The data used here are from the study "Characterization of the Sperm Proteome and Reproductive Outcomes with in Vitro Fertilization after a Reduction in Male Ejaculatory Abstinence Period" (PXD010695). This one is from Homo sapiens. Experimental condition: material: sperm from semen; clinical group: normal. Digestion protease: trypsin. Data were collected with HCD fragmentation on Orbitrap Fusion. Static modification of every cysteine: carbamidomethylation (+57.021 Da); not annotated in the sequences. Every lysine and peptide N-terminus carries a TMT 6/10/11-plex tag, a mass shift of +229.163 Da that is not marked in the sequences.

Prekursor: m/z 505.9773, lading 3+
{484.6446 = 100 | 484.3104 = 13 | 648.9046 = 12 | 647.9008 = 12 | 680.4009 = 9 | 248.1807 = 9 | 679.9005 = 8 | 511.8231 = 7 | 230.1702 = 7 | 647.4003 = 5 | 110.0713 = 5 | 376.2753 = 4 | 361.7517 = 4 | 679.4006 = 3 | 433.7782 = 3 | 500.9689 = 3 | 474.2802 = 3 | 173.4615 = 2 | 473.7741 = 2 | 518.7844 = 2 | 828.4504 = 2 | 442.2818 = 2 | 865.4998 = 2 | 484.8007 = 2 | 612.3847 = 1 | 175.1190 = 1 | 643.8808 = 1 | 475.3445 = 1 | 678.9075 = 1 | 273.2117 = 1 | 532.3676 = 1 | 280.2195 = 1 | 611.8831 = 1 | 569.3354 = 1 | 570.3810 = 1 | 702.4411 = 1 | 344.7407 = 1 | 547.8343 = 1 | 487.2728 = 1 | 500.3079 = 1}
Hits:
- KYGSM[Oxidation]VK: strong, 90%
Theoretical neutral mass: 1514.9099 Da; Share of listed intensity explained: 48%; Protein: Protein SPMIP1 (SPMIP1, A0A1B0GUX0); Taxon: Homo sapiens; Order not fixed by the main ion series: K1-M5
Peak identities: whole tag = 230.1702, y1 = 376.2753, y2 = 475.3445, parent-CH4SO 3+ = 484.6446, parent-NH3 3+ = 500.3079, y6-CH4SO = 865.4998